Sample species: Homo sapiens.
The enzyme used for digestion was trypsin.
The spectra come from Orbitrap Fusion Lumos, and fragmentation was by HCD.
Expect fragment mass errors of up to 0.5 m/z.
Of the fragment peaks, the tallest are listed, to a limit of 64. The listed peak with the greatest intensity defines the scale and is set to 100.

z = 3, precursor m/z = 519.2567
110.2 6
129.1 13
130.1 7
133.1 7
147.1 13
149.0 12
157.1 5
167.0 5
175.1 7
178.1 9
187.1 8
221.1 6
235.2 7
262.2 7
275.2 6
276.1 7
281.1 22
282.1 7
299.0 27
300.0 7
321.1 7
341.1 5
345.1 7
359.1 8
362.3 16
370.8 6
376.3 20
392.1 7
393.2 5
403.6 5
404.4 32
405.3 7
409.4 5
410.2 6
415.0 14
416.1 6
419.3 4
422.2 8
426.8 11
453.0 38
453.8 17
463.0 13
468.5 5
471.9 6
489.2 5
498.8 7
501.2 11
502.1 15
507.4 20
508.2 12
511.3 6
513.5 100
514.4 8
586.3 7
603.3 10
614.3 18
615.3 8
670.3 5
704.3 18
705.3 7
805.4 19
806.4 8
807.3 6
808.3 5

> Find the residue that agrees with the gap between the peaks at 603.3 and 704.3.
The spacing comes out at 101.0. That corresponds to threonine (T), residue mass 101.0.

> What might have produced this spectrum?
* RAPWCHTTNSQVR (0.99)

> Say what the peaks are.
175.1 = y1+; 489.2 = y4+; 603.3 = y5+; 704.3 = y6+; 805.4 = y7+; 471.9 = y8++; 511.3 = b4+; 614.3 = b5+; 376.3 = b6++; 426.8 = b7++; 157.1 = y1-H2O+; 463.0 = y8-H2O++; 129.1 = a1+; 513.5 = prec-H2O+++; 615.3 = b5+ isotope; 705.3 = y6+ isotope; 806.4 = y7+ isotope

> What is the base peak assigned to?
m/z 513.5 is identified as prec-H2O+++, representing the whole peptide after loss of water.

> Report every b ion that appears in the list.
b4, b5, b6 and b7.